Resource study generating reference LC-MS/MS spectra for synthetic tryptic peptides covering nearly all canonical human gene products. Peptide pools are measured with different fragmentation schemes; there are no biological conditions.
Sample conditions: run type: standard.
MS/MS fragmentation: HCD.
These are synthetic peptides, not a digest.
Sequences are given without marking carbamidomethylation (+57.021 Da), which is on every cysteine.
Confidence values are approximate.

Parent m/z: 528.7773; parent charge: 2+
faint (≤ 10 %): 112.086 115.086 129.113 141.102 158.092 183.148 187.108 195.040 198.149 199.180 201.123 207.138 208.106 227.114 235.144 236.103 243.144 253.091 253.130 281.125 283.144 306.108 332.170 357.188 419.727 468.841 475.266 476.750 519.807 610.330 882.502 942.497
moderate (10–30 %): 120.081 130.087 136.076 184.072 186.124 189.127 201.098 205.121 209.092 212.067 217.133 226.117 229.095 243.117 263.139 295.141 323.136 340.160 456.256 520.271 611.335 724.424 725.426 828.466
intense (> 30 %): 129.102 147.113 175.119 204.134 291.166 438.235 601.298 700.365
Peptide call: NNKVYFSGK - confident
Molecular formula: C48H73N13O14
Intensity explained: 58%
Measured neutral mass: 1055.540 Da
Order not fixed by the main ion series: none
Ions assigned:
m/z 120.081: imm F
m/z 129.102: y1-H2O
m/z 130.087: y1-NH3
m/z 136.076: imm Y
m/z 147.113: y1
m/z 186.124: y2-H2O
m/z 187.108: y2-NH3
m/z 201.098: a2
m/z 204.134: y2
m/z 212.067: b2-NH3
m/z 229.095: b2
m/z 235.144: int(VY-CO)
m/z 243.144: int(NK)
m/z 263.139: int(VY)
m/z 291.166: y3
m/z 340.160: b3-NH3
m/z 357.188: b3
m/z 438.235: y4
m/z 456.256: b4
m/z 601.298: y5
m/z 700.365: y6
m/z 828.466: y7
m/z 942.497: y8